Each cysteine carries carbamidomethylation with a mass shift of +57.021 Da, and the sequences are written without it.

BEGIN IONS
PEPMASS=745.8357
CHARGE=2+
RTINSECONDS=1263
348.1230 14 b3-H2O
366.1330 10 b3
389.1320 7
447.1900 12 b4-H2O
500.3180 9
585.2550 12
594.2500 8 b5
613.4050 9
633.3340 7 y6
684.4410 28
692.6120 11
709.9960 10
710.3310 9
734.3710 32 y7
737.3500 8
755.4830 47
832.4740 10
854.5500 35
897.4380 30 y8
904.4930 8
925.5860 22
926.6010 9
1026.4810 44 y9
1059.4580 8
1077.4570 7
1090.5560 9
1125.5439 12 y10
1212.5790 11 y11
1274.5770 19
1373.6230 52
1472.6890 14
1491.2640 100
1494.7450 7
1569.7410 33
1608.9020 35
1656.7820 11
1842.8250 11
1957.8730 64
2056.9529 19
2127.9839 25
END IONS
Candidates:
1) DYSVEYTNSDLGK, good
Modifications: none; Elemental formula: C64H95N15O26; Calculated monoisotopic mass: 1489.6573 Da; Explained intensity: 22%; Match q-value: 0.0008; Order taken from the database: D1-Y2, N8-K13

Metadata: Sample organism: Phytophthora nicotianae. Sample details: material: zoospore flagella membrane fraction; time: zoospore stage; medium: V8 liquid medium, then 2% water agar for 7 days, zoospores released in water; extract: membrane-enriched (Mem-PER), SDS-PAGE gel band in-gel tryptic digest. Digestion enzyme: trypsin. Data acquired on timsTOF Pro.